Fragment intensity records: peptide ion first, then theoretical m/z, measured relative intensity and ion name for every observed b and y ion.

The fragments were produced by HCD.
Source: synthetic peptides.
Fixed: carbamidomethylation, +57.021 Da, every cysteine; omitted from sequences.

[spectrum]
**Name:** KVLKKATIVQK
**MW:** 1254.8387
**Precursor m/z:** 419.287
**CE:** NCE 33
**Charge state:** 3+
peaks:
915.599;2353 [y8]
787.504;8233 [y7]
659.409;9999 [y6]
588.372;4117 [y5]
564.379;4705 [y10^2]
514.845;3528 [y9^2]
487.324;3528 [y4]
469.350;2939 [b4]
458.303;4117 [y8^2]
374.240;5294 [y3]
275.171;5879 [y2]
228.171;2353 [b2]
147.113;9410 [y1]

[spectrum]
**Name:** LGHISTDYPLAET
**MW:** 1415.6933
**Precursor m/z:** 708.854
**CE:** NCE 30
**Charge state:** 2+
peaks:
1297.642;200 [b12]
1168.600;1899 [b11]
1097.563;2199 [b10]
984.479;700 [b9]
887.426;9999 [b8]
724.362;1999 [b7]
693.345;200 [y6]
649.325;200 [b12^2]
609.336;300 [b6]
584.803;700 [b11^2]
549.285;1400 [b10^2]
530.282;2199 [y5]
508.288;500 [b5]
492.743;6498 [b9^2]
444.217;1500 [b8^2]
433.229;100 [y4]
421.256;1200 [b4]
320.145;600 [y3]
308.172;2500 [b3]
249.108;1100 [y2]
120.066;1400 [y1]

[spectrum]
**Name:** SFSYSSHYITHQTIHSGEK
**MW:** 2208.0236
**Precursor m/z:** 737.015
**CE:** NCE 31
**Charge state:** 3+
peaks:
1413.712;390 [y12]
1250.649;1299 [y11]
1137.565;1948 [y10]
1072.473;390 [b9]
1036.517;1428 [y9]
987.969;9999 [y17^2]
944.453;3117 [y16^2]
899.458;1559 [y8]
862.921;6493 [y15^2]
819.405;2208 [y14^2]
775.889;2208 [y13^2]
771.400;2856 [y7]
770.347;260 [b13^2]
707.360;1428 [y12^2]
670.352;1039 [y6]
569.286;390 [y10^2]
557.268;3247 [y5]
518.762;1039 [y9^2]
420.209;2986 [y4]
333.177;909 [y3]
322.140;2467 [b3]
235.108;4804 [b2]
147.113;779 [y1]

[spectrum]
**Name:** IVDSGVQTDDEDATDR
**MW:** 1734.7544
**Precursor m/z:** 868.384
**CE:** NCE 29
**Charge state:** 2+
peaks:
1523.609;5200 [y14]
1408.582;2099 [y13]
1321.550;3401 [y12]
1264.529;2900 [y11]
1165.460;9999 [y10]
1037.402;8900 [y9]
936.354;3501 [y8]
821.327;2700 [y7]
706.300;2800 [y6]
577.258;1400 [y5]
571.309;1300 [b6]
472.240;3701 [b5]
462.231;2300 [y4]
415.219;400 [b4]
391.194;1100 [y3]
328.187;2700 [b3]
213.160;3999 [b2]
175.119;2400 [y1]

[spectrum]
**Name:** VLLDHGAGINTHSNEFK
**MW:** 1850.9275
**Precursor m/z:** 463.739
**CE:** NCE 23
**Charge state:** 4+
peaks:
763.853;400 [y14^2]
706.339;200 [y13^2]
637.810;700 [y12^2]
624.299;200 [y5]
584.960;4899 [y16^3]
573.781;200 [y10^2]
547.266;9999 [y15^3]
509.571;900 [y14^3]
471.229;600 [y13^3]
294.181;400 [y2]
213.160;1100 [b2]
147.113;100 [y1]

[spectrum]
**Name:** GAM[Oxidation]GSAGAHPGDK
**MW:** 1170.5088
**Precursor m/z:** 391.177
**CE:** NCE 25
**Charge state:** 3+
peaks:
896.422;600 [y10]
839.401;700 [y9]
752.369;3100 [y8]
681.331;4199 [y7]
624.310;400 [y6]
553.273;1500 [y5]
522.232;4399 [y11^2]
448.715;9999 [y10^2]
420.204;2700 [y9^2]
416.214;9999 [y4]
376.688;4799 [y8^2]
341.169;3899 [y7^2]
319.161;600 [y3]
312.659;300 [y6^2]
277.140;600 [y5^2]
276.101;1899 [b3]
262.140;300 [y2]
208.611;1100 [y4^2]
147.113;2099 [y1]
129.066;3501 [b2]

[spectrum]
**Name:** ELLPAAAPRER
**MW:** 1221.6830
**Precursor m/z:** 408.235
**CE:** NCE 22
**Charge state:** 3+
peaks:
490.785;1600 [y9^2]
434.243;9999 [y8^2]
385.717;700 [y7^2]
350.198;300 [y6^2]
314.680;100 [y5^2]
243.134;700 [b2]

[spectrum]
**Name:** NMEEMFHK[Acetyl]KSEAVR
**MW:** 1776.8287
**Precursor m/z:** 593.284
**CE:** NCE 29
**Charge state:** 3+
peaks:
1143.627;200 [y9]
996.559;800 [y8]
859.500;600 [y7]
832.400;1600 [y13^2]
766.880;9999 [y12^2]
702.359;4599 [y11^2]
689.394;700 [y6]
637.837;1999 [y10^2]
572.317;1400 [y9^2]
561.299;1100 [y5]
504.176;100 [b4]
498.783;1400 [y8^2]
474.267;200 [y4]
430.253;400 [y7^2]
375.133;400 [b3]
345.224;300 [y3]
246.091;1100 [b2]
175.119;400 [y1]

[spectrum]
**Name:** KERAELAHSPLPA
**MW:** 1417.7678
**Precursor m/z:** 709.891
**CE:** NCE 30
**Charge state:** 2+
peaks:
1232.675;1899 [b11]
1022.538;2300 [b9]
1005.536;500 [y10]
935.506;2300 [b8]
798.447;1200 [b7]
727.410;400 [b6]
692.373;300 [y7]
665.367;700 [b12^2]
621.336;300 [y6]
616.841;9999 [b11^2]
614.326;400 [b5]
581.322;200 [y11^2]
560.299;4599 [b10^2]
511.773;6401 [b9^2]
503.272;600 [y10^2]
485.283;100 [b4]
484.277;500 [y5]
468.257;1800 [b8^2]
414.246;100 [b3]
397.245;900 [y4]
300.192;300 [y3]
187.108;9999 [y2]